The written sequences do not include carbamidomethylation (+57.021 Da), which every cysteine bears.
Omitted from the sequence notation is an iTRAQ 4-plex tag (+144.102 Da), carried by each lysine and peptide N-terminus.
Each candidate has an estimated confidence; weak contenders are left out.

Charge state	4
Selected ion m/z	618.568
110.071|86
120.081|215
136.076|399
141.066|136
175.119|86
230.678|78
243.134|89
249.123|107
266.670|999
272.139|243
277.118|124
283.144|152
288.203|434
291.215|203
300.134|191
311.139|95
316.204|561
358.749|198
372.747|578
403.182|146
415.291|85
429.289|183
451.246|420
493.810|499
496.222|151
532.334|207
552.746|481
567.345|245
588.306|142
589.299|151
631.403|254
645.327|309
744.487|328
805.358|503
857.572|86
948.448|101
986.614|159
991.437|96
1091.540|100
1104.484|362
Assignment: KDVILQDDDVECTMTEK (confidence 0.90)
Formula: C95[13C]9H175N24[15N]3O37S2 | Intensity explained: 34% | Protein: Protein kinase C eta type (Prkch, P23298) | Protein positions: 388-404 | Protein's organism: Mus musculus | Residues the ladder does not order: K1-D2, Q6-E16
Matched peaks: {"b2^2+": 266.67, "b4^2+": 372.75, "b3^2+": 316.20, "b4": 744.49, "b3": 631.40, "b2": 532.33, "y1": 291.22, "b5^2+": 429.29, "b5": 857.57}

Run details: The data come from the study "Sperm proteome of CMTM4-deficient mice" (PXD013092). Sample origin: Mus musculus. The proteins underwent trypsin digestion. For these measurements the instrument was Q Exactive.